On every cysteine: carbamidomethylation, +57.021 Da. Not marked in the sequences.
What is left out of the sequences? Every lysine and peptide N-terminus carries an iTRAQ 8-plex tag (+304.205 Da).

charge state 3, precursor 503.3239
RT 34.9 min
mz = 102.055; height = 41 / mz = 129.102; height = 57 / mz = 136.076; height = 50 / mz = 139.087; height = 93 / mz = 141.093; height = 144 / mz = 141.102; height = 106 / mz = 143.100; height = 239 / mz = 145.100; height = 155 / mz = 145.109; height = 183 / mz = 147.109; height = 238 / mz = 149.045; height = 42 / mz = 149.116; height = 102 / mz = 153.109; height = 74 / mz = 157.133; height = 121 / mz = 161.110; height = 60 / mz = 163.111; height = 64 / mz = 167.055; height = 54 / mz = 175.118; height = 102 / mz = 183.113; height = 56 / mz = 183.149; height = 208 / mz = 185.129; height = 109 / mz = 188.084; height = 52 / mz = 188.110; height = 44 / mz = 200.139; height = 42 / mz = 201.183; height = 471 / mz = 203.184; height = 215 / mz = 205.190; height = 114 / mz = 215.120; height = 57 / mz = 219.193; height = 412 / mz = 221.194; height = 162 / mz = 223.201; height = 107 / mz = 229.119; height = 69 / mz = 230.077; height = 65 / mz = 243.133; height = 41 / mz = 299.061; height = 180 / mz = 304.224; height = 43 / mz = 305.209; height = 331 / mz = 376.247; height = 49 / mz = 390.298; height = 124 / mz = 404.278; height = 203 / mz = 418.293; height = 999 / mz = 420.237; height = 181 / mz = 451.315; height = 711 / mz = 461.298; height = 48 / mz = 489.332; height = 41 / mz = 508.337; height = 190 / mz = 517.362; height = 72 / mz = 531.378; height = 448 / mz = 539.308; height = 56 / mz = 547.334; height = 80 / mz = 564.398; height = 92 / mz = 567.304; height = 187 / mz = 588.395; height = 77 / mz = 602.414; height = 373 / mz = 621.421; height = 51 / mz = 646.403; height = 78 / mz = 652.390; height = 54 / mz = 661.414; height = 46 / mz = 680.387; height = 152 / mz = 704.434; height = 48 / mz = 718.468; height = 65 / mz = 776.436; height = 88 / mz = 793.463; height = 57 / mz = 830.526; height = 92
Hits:
#1 IIALDNLK, high
Formula: C55[13C]14H122N16[15N]2O18
Calculated monoisotopic mass: 1506.9595 Da
Precursor error: -6.4 ppm
Bonds covered: 7 of 7
Source protein: NAD-dependent epimerase/dehydratase (MAE_46390, B0JUL3)
Location: 31-38
Organism: Microcystis aeruginosa
What each peak is: 305.21 [whole tag], 390.30 [a1], 418.29 [b1], 451.32 [y1], 531.38 [b2], 564.40 [y2], 602.41 [b3], 661.41 [y3-NH3], 776.44 [y4-NH3], 793.46 [y4], 830.53 [b5]

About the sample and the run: Material from Microcystis aeruginosa was analysed. The study asks how phosphorus limitation changes the proteome of the bloom-forming cyanobacterium Microcystis aeruginosa FACHB-905 and its microcystin production. Cultures were grown for 7 days at 5.4, 0.054 or 0 mg/L phosphorus, and biological replicates were combined in one 8-plex iTRAQ experiment. The runs are the 15 SCX fractions of that single labelled mixture. Recorded for this sample: strain: FACHB-905; material: cells; medium: BG-11 with varied phosphorus; time: 7 days; mixed conditions: phosphorus 5.4 mg/L (2 replicates), 0.054 mg/L (3 replicates), 0 mg/L (3 replicates); fraction: SCX fraction 6. The digest was prepared with trypsin. These are HCD spectra acquired on Q Exactive HF.